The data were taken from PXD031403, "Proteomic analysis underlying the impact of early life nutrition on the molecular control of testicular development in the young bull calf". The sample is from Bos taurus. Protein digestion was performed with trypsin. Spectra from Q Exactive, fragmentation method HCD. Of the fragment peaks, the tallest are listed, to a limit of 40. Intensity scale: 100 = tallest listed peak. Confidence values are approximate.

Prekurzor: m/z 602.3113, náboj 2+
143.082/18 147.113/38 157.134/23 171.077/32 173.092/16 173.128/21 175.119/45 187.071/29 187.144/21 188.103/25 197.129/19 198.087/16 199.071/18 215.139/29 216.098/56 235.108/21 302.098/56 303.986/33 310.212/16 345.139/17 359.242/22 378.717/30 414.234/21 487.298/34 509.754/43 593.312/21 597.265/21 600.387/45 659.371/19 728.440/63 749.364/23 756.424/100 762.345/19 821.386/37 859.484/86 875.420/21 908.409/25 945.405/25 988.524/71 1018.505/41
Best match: NTEMQLQAIR
Match probability: 99%
Other contenders: none found
Modifications: none; Precursor mass error: +0.2 ppm; Explained intensity: 39%; Backbone bonds with an ion: 7 of 9; Taxon: Bos taurus; Residues the ladder does not order: N1-T2, A8-I9
Fragment assignments: 175.12 is y1; 359.24 is y3; 487.30 is y4; 600.39 is y5; 728.44 is y6; 859.48 is y7; 988.52 is y8; 216.10 is b2; 345.14 is b3; 198.09 is b2-H2O; 199.07 is b2-NH3; 188.10 is a2; 593.31 is p-H2O 2+